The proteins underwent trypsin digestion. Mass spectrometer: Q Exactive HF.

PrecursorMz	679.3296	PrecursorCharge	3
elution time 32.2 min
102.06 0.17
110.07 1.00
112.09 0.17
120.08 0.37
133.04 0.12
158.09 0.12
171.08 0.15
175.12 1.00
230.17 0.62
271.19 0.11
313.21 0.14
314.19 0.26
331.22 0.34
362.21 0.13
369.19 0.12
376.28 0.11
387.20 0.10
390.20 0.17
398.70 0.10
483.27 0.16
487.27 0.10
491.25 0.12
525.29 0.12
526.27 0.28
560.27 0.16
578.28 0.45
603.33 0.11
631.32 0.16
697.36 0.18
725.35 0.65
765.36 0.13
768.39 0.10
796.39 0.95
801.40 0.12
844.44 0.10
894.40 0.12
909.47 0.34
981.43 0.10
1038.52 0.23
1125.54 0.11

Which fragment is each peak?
{"102.06": "E immonium", "110.07": "H immonium", "112.09": "R-NH3 immonium", "120.08": "F immonium", "133.04": "C(cam) immonium", "158.09": "y1-NH3", "175.12": "y1", "230.17": "tag ion", "313.21": "y2-H2O", "314.19": "y2-NH3", "331.22": "y2", "362.21": "a1", "369.19": "PDR internal", "390.20": "b1", "491.25": "b2", "525.29": "y4-H2O", "526.27": "y4-NH3", "560.27": "b3-H2O", "578.28": "b3", "697.36": "a4", "725.35": "b4", "768.39": "a5", "796.39": "b5", "894.40": "y7-NH3", "909.47": "b6", "981.43": "y8-NH3", "1038.52": "b7", "1125.54": "b8"}

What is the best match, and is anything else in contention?
(tmt)-C(cam)TSFALESC(cam)AHPDRR
Match confidence: firm, 99%

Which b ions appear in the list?
b1, b2, b3, b4, b5, b6, b7 and b8.